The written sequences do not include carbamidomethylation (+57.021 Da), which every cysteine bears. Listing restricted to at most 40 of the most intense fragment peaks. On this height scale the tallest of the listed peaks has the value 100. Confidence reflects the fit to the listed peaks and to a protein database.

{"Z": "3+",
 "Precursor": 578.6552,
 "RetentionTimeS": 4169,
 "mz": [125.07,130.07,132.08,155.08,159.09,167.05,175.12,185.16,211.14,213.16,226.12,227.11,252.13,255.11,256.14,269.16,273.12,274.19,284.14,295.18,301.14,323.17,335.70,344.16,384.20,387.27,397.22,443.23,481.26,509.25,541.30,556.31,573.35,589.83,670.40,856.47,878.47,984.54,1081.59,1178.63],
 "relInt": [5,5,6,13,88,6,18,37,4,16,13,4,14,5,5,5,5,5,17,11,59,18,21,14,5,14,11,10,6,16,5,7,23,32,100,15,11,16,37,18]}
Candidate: IVGGSAAPPGAWPWLVR, 99%
Formula: C83H124N22O19
Calculated monoisotopic mass: 1732.9413 Da
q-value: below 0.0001
Observed mass: 1732.944 Da
Order not shown by the fragments: I1-V2, G3-A7, G10-A11
What each peak is:
| m/z | ion |
|---|---|
| 155.08 | internal PG |
| 159.09 | imm W |
| 175.12 | y1 |
| 185.16 | a2 |
| 213.16 | b2 |
| 226.12 | internal PGA |
| 252.13 | internal PPG |
| 256.14 | internal WP-CO |
| 273.12 | internal GGSA |
| 274.19 | y2 |
| 284.14 | internal WP |
| 323.17 | internal APPG |
| 335.70 | y5(2+) |
| 387.27 | y3 |
| 397.22 | internal PWL |
| 509.25 | internal PPGAW |
| 541.30 | y9(2+) |
| 556.31 | b7 |
| 573.35 | y4 |
| 589.83 | y10(2+) |
| 670.40 | y5 |
| 856.47 | y6 |
| 878.47 | b11 |
| 984.54 | y8 |
| 1081.59 | y9 |
| 1178.63 | y10 |

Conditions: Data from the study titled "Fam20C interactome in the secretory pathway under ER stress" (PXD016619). Species of origin: Homo sapiens. Recorded for this sample: strain: HepG2; material: cells; genotype: FLAG-tagged Fam20C overexpression; extract: anti-FLAG immunoprecipitation, in-gel digest. Protease for the digest: trypsin. Fragmentation was carried out by HCD, with Q Exactive as the instrument.